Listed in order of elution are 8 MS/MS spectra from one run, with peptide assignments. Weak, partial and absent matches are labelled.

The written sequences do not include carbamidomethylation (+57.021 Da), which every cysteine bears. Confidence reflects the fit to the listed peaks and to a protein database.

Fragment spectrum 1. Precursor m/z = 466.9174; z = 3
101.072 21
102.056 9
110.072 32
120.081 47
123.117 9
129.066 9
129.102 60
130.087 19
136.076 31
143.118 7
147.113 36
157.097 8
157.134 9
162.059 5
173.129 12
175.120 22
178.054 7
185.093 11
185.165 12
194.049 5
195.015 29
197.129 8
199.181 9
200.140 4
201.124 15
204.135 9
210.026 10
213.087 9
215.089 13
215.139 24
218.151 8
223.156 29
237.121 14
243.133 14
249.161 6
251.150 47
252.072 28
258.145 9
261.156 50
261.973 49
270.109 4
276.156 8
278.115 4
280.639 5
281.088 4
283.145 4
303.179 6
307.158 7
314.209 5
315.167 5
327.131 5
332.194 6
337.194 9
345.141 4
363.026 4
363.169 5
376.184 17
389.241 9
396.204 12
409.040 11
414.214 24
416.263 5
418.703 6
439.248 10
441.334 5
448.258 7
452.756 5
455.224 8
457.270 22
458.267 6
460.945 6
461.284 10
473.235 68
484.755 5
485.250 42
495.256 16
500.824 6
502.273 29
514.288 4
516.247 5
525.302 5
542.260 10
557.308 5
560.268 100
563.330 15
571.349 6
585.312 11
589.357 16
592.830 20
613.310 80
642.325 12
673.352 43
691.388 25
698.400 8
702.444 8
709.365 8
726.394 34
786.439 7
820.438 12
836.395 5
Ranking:
1. HIYAQIISPDGGK (0.99)
Formula: C63H99N17O19
Matched peaks: {"y1 +K": 147.113, "y2 +G": 204.135, "y3 +G": 261.156, "y4 +D": 376.184, "y5 +P": 473.235, "y5^2": 237.121, "y6 +S": 560.268, "y6^2": 280.639, "y7 +I": 673.352, "y8 +I": 786.439, "b2 +HI": 251.150, "b3 +Y": 414.214, "b4 +A": 485.250, "b5 +Q": 613.310, "b5^2": 307.158, "b6 +I": 726.394, "y1-H2O": 129.102, "y1-NH3": 130.087, "y5-H2O": 455.224, "y6-H2O": 542.260, "y10-NH3^2": 484.755, "b3-H2O": 396.204, "b6-NH3": 709.365, "a2": 223.156, "a5": 585.312, "a6": 698.400, "internal SP-CO": 157.097, "internal IS-CO": 173.129, "internal SP": 185.093, "internal IS": 201.124, "internal PD": 213.087, "internal PDG": 270.109, "internal IIS": 314.209, "internal PDGG": 327.131, "internal YAQ": 363.169, "immonium Q": 101.072, "immonium H": 110.072, "immonium Y": 136.076}

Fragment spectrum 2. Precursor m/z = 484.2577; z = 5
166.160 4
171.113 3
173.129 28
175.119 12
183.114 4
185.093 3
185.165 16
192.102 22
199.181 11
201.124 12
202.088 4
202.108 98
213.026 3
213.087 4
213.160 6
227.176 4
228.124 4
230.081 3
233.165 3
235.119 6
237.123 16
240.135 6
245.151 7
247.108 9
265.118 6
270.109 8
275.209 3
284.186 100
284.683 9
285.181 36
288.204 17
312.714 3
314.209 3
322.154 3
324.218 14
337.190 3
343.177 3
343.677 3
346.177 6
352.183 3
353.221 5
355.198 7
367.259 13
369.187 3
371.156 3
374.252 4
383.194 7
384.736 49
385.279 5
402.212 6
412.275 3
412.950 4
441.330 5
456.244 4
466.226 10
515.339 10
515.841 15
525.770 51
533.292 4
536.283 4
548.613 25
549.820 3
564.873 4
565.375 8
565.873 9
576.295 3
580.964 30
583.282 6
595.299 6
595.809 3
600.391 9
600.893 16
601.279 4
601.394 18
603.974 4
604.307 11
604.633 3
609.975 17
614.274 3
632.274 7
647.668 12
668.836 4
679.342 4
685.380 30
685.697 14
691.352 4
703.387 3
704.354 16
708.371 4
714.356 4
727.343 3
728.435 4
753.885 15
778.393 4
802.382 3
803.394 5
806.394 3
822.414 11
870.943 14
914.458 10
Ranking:
1. YTVLISPHVNKDARDQYEIR (0.99)
Formula: C107H169N31O33
Matched peaks: {"y1 +R": 175.119, "y2 +I": 288.204, "y5 +QYE": 708.371, "y8^2 +ARD": 525.770, "y9^2 +D": 583.282, "y11^2 +NK": 704.354, "y12^2 +V": 753.885, "y13^2 +H": 822.414, "y13^3": 548.613, "y14^2 +P": 870.943, "y14^3": 580.964, "y15^2 +S": 914.458, "y15^3": 609.975, "y16^3 +I": 647.668, "b2 +YT": 265.118, "b2-H2O": 247.108, "b3-H2O": 346.177, "a2": 237.123, "internal TVL": 314.209, "internal SPH": 322.154, "internal PHVNKD": 691.352}

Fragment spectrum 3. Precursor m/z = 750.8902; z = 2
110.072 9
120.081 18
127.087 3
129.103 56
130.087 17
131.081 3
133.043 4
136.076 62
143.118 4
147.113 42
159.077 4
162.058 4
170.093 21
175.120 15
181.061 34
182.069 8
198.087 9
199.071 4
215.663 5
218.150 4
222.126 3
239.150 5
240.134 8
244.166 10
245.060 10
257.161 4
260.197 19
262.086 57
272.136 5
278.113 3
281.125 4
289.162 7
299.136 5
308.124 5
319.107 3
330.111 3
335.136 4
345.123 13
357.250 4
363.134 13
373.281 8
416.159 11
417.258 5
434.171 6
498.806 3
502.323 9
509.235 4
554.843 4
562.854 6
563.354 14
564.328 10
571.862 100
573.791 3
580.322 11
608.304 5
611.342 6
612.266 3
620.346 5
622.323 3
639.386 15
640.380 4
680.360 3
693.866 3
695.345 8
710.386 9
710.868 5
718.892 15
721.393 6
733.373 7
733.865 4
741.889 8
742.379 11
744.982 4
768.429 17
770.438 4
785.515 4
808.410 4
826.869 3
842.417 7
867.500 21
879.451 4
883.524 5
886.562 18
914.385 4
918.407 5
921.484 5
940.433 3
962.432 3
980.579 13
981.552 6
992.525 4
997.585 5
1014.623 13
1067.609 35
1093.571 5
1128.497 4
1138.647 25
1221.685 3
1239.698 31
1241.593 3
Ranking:
1. NM(+15.99)TASLVEHELIK (0.99)
Formula: C64H109N17O22S
Matched peaks: {"y1 +K": 147.113, "y2 +I": 260.197, "y3 +L": 373.281, "y4 +E": 502.323, "y5 +H": 639.386, "y6 +E": 768.429, "y7 +V": 867.500, "y8 +L": 980.579, "y9 +S": 1067.609, "y10 +A": 1138.647, "y11 +T": 1239.698, "y11^2": 620.346, "y12^2 +M(+15.99)": 693.866, "b2 +NM(+15.99)": 262.086, "b3 +T": 363.134, "b4 +A": 434.171, "b10": 1128.497, "b11 +L": 1241.593, "y1-H2O": 129.103, "y1-NH3": 130.087, "y11-H2O": 1221.685, "y11-H2O^2": 611.342, "b2-CH4SO": 198.087, "b2-NH3": 245.060, "b3-CH4SO": 299.136, "b3-H2O": 345.123, "b4-H2O": 416.159, "a3": 335.136, "precursor-CH4SO^2": 718.892, "precursor-H2O^2": 741.889, "precursor-NH3^2": 742.379, "internal EHEL": 509.235, "immonium H": 110.072}

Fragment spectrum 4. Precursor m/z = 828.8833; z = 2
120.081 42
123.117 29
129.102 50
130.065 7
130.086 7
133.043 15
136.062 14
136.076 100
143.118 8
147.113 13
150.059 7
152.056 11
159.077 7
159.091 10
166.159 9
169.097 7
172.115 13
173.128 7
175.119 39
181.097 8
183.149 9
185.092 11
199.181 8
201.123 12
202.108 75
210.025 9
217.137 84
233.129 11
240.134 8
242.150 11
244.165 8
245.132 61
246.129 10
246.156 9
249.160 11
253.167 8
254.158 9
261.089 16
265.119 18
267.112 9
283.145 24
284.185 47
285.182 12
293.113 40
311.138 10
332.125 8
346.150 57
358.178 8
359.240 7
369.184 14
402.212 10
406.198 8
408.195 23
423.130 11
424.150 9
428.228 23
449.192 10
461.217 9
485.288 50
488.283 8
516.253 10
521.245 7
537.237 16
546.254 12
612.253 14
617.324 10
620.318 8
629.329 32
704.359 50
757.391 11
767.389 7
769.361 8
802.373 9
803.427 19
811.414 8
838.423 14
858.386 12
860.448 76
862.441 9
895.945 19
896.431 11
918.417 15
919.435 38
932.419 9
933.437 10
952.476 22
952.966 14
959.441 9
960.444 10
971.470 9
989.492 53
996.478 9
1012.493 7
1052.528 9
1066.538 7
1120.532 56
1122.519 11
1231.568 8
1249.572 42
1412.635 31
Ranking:
1. MLYEM(+15.99)EGVAEEIAR (0.99)
Formula: C70H113N17O25S2
Matched peaks: {"y1 +R": 175.119, "y2 +A": 246.156, "y3 +I": 359.240, "y4 +E": 488.283, "y5 +E": 617.324, "y10": 1120.532, "y11 +E": 1249.572, "y12 +Y": 1412.635, "b2 +ML": 245.132, "b3 +Y": 408.195, "b4 +E": 537.237, "y11-H2O": 1231.568, "a2": 217.137, "internal LYE": 406.198, "immonium Y": 136.076}

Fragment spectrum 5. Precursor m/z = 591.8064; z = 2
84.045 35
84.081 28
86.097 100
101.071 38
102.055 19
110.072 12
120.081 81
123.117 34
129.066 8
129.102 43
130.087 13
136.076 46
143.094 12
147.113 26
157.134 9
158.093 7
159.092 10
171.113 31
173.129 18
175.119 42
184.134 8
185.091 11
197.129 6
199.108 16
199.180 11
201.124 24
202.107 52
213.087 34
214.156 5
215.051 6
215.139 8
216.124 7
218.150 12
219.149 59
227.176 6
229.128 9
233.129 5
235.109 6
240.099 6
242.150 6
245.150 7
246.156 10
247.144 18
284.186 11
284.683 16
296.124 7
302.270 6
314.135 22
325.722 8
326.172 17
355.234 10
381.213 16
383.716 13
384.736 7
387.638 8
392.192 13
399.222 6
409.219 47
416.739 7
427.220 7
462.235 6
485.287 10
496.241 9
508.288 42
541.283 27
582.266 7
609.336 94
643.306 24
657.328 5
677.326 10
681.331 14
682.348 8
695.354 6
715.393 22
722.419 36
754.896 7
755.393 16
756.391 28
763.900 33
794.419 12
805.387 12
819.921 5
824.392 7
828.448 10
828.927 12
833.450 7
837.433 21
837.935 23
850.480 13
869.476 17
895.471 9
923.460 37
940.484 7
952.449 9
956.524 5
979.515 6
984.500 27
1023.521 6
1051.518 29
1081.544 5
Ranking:
1. TPDLLFDYAK (0.99)
Formula: C56H83N11O17
Matched peaks: {"y1 +K": 147.113, "y2 +A": 218.150, "y3 +Y": 381.213, "y4 +D": 496.241, "y5 +F": 643.306, "y6 +L": 756.391, "y7 +L": 869.476, "y8 +D": 984.500, "y9 +P": 1081.544, "y9^2": 541.283, "b2 +TP": 199.108, "b3 +D": 314.135, "b4 +L": 427.220, "y1-H2O": 129.102, "y1-NH3": 130.087, "y2-NH3": 201.124, "b3-H2O": 296.124, "a2": 171.113, "a4": 399.222, "internal PDL": 326.172, "immonium K-NH3": 84.081, "immonium L/I": 86.097, "immonium F": 120.081, "immonium Y": 136.076}
Apparently also in the isolation window: VFYRDIEQLTVYAR (3+), giving y1 175.119, y2 246.156, b2 247.144, y3 409.219, y4 508.288, y5 609.336, b5 681.331, y6 722.419, b6 794.419, y7 850.480, b7 923.460, y8 979.515, b8 1051.518

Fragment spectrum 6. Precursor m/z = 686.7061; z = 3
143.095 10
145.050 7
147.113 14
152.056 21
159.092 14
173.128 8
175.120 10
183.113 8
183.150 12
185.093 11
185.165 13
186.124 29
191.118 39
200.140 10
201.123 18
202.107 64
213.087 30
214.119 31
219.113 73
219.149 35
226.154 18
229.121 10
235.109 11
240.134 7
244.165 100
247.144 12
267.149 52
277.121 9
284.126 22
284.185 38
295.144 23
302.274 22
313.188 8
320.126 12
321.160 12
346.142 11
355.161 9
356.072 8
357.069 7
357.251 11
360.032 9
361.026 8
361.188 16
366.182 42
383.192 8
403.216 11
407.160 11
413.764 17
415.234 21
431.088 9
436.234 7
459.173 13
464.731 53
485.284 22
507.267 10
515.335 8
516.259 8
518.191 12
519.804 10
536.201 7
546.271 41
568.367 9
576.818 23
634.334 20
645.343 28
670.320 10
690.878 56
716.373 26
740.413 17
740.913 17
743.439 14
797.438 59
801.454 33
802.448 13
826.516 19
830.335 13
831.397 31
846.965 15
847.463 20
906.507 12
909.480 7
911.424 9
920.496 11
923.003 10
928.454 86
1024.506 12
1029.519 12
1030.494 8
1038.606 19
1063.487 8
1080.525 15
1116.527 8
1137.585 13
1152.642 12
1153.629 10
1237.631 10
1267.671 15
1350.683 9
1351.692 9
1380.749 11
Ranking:
1. FAFVNVLDNPDIRAELPK (0.99)
Formula: C95H148N24O27
Matched peaks: {"y1 +K": 147.113, "y2 +P": 244.165, "y3 +L": 357.251, "y7": 826.516, "y7^2": 413.764, "y9 +PD": 1038.606, "y9^2": 519.804, "y10 +N": 1152.642, "y10^2": 576.818, "y11 +D": 1267.671, "y11^2": 634.334, "y12 +L": 1380.749, "y12^2": 690.878, "y13^2 +V": 740.413, "y14^2 +N": 797.438, "y15^2 +V": 846.965, "y16^2 +F": 920.496, "b2 +FA": 219.113, "b3 +F": 366.182, "y2-H2O": 226.154, "a2": 191.118, "internal VNV": 313.188, "internal FVN": 361.188, "y13^2+i": 740.913, "y15^2+i": 847.463}

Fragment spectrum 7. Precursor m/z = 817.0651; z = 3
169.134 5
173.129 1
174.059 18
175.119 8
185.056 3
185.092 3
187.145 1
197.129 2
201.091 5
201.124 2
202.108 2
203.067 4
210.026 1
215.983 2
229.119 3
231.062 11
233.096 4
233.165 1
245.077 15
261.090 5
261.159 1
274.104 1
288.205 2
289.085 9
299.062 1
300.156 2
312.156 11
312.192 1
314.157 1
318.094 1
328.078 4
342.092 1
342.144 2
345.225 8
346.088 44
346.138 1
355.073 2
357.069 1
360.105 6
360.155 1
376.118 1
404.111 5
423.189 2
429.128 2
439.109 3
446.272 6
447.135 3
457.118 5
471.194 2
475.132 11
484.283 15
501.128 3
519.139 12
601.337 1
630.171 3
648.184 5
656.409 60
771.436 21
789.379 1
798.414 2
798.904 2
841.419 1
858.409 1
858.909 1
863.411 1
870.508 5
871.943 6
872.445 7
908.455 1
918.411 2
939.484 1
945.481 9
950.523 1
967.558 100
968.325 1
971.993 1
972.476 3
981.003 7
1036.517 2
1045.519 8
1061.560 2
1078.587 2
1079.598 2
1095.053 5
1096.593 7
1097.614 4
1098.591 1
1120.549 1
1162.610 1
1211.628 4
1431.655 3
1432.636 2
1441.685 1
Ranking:
1. EMVEAFFDEIRGALSHNEQVK (0.90)
Formula: C107H165N29O35S
Matched peaks: {"y7": 841.419, "y14^2": 798.414, "y15^2 +F": 871.943, "y16^2 +F": 945.481, "y17^2 +A": 981.003, "y18^2 +E": 1045.519, "y19^2 +V": 1095.053, "b2 +EM": 261.090, "b3 +V": 360.155, "y5-H2O^2": 300.156, "y17-H2O^2": 971.993, "y17-NH3^2": 972.476, "y18-H2O^2": 1036.517, "b3-H2O": 342.144, "b4-H2O": 471.194, "a2": 233.096, "y15^2+i": 872.445}

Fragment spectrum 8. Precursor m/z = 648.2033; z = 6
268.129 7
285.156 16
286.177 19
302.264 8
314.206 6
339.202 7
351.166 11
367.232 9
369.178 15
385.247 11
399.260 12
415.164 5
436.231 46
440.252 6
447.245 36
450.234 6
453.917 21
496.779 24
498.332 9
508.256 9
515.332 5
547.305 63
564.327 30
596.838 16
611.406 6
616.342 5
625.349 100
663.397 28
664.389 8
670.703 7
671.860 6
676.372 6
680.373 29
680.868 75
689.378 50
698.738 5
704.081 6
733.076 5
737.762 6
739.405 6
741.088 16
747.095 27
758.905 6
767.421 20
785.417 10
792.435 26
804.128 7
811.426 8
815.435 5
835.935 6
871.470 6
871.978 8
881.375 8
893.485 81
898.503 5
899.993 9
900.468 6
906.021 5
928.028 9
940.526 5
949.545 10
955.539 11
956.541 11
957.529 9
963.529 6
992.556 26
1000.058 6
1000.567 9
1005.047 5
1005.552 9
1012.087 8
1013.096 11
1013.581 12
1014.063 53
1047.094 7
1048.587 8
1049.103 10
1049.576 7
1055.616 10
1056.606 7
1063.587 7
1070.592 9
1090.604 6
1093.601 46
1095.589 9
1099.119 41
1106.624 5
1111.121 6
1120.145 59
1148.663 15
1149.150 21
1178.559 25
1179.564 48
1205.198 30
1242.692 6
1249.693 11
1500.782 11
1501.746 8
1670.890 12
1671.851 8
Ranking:
1. LITAIIKPFKLDDVREALADNGVQGITVTEVKGFGR (0.60)
Matched peaks: {"y4": 436.231, "y5 +K": 564.327, "y6 +V": 663.397, "y7 +E": 792.435, "y8 +T": 893.485, "y8^2": 447.245, "y9 +V": 992.556, "y9^2": 496.779, "y10 +T": 1093.601, "y10^2": 547.305, "b4": 399.260, "b11-NH3^2": 611.406, "internal GVQ": 285.156, "internal ITA": 286.177, "internal ITV": 314.206}

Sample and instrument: The sample was digested using trypsin. Tandem mass spectra were obtained on Q Exactive HF-X by means of HCD fragmentation.